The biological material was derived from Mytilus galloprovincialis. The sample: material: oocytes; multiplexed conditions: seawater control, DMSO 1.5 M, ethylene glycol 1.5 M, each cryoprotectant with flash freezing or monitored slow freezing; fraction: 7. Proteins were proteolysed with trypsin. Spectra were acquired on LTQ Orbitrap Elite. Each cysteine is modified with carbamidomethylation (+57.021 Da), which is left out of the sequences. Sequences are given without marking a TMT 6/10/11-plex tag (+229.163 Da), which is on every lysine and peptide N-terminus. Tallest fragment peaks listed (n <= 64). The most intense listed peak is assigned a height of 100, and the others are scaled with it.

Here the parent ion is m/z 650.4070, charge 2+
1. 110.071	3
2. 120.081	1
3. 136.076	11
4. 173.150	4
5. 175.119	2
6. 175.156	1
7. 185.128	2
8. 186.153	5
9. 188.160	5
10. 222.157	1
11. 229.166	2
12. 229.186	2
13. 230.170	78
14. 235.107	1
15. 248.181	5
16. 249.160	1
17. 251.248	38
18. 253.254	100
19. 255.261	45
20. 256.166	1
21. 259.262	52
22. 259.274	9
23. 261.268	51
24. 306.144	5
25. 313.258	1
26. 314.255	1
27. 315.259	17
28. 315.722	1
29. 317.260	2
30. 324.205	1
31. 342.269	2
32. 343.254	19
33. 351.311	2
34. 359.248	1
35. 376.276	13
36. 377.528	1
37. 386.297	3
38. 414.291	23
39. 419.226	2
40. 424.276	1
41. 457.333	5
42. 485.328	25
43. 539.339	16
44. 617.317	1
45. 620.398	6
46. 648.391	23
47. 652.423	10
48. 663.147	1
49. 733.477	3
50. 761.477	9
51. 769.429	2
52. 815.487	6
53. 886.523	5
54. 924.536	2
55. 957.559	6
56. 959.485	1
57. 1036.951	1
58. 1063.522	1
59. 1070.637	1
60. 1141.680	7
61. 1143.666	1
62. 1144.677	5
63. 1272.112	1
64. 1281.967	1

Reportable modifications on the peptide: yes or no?
No reportable modification.

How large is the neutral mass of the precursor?
1298.799 Da = 2 × (m/z − 1.00728).

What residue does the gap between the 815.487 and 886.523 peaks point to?
The distance between the peaks is 71.036, which fits the residue mass of alanine (A), 71.037.

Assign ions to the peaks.
376.28 (y1) | 539.34 (y2) | 652.42 (y3) | 815.49 (y4) | 886.52 (y5) | 957.56 (y6) | 343.25 (b1) | 414.29 (b2) | 485.33 (b3) | 648.39 (b4) | 761.48 (b5) | 924.54 (b6) | 359.25 (y1-NH3) | 315.26 (a1) | 386.30 (a2) | 457.33 (a3) | 620.40 (a4) | 733.48 (a5) | 306.14 (internal-AAY) | 419.23 (internal-AAYL) | 136.08 (Y immonium) | 230.17 (whole tag)

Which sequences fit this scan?
IAAYLYK
Estimated confidence: 99%
Other candidates: none close

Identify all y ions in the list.
y1, y2, y3, y4, y5 and y6.

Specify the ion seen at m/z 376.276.
At m/z 376.276: y1, corresponding to the last residue (K), charge 1+.

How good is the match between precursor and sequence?
A theoretical m/z of 650.4075 puts the error at -0.7 ppm.

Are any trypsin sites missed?
Zero.